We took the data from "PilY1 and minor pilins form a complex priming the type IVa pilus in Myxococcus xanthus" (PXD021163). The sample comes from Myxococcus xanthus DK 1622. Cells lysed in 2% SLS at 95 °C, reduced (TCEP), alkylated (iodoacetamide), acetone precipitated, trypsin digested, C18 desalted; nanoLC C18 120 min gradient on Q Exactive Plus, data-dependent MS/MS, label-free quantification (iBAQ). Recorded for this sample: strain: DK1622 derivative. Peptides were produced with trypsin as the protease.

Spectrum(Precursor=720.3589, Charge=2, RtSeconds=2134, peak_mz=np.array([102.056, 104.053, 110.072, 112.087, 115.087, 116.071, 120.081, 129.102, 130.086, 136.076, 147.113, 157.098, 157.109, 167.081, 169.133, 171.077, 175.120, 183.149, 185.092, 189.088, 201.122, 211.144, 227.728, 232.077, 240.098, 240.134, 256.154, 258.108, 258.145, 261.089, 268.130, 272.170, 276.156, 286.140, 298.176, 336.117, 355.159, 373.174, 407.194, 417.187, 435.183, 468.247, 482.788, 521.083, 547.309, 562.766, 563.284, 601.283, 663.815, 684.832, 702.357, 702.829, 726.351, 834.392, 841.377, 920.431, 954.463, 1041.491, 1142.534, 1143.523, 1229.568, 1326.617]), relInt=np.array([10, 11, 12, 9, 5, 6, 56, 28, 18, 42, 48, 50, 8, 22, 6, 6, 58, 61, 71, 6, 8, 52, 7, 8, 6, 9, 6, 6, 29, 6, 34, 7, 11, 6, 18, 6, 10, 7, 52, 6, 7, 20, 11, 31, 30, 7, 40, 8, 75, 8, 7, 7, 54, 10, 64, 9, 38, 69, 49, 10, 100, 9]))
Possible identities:
* LPSTSIDYGVMEK (confident, 99%)
PTMs: none; Chemical formula: C63H102N14O22S; Error: +1.3 ppm; Matched intensity: 76%; Cleavages seen: 11 of 12; Species: Myxococcus xanthus; Measured neutral mass: 1438.703 Da
Peak identities:
1229.568: y11
663.815: y12^2
185.092: internal PS
1041.491: y9
841.377: y7
183.149: a2
726.351: y6
211.144: b2
407.194: y3
157.098: internal GV
1142.534: y10
147.113: y1
136.076: imm(Y)
563.284: y5
954.463: y8
268.130: internal PST-H2O
258.145: y2-H2O
129.102: y1-H2O
167.081: internal PS-H2O
468.247: b5-H2O
130.086: y1-NH3
298.176: b3
276.156: y2
104.053: imm(M)
102.056: imm(E)
1326.617: y12
601.283: internal PSTSID
201.122: internal SI
562.766: y10-H2O^2
373.174: internal PSTS
261.089: internal ME
171.077: internal ST-H2O
336.117: internal DYG
286.140: internal PST
189.088: internal ST